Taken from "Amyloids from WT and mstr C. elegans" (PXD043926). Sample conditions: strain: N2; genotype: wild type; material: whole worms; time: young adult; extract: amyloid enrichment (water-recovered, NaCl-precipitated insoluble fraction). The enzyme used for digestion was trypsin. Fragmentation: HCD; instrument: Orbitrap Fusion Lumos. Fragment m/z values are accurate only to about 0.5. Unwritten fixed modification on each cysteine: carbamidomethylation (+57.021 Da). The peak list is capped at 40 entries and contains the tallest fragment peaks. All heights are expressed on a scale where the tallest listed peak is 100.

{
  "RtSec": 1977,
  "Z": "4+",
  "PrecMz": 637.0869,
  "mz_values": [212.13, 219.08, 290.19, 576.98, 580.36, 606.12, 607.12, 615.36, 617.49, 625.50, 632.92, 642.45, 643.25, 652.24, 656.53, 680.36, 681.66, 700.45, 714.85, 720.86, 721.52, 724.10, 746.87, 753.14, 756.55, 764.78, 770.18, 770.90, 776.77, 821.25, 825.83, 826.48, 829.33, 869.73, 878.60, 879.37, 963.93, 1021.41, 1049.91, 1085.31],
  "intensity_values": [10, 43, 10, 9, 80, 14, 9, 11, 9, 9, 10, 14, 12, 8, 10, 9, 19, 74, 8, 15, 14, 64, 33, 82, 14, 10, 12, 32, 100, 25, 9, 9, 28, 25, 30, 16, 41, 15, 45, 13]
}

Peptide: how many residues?
Residues: 24.

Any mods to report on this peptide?
No modification to report.

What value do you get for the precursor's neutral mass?
2544.318 Da, found by subtracting 1.00728 from the m/z and multiplying the difference by 4.

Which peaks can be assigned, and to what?
219.08 b2; 290.19 b3; 617.49 y5; 632.92 prec-18^4; 700.45 y19^3; 724.10 y20^3; 753.14 y21^3; 764.78 y13^2 or b15^2; 776.77 y22^3; 825.83 y23^3; 829.33 y14^2 or b16^2; 869.73 y15-18^2; 878.60 y15^2; 963.93 y17^2; 1049.91 y19^2; 1085.31 y20^2

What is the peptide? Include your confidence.
1. AFASAGDGLVELRKIEAAEEIAER 0.99

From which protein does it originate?
Mitochondrial prohibitin complex protein 1 (phb-1, Q9BKU4), residues 230 to 253.

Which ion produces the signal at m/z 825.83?
m/z 825.83, ion y23^3, the last 23 residues (FASAGDGLVELRKIEAAEEIAER), charge 3+.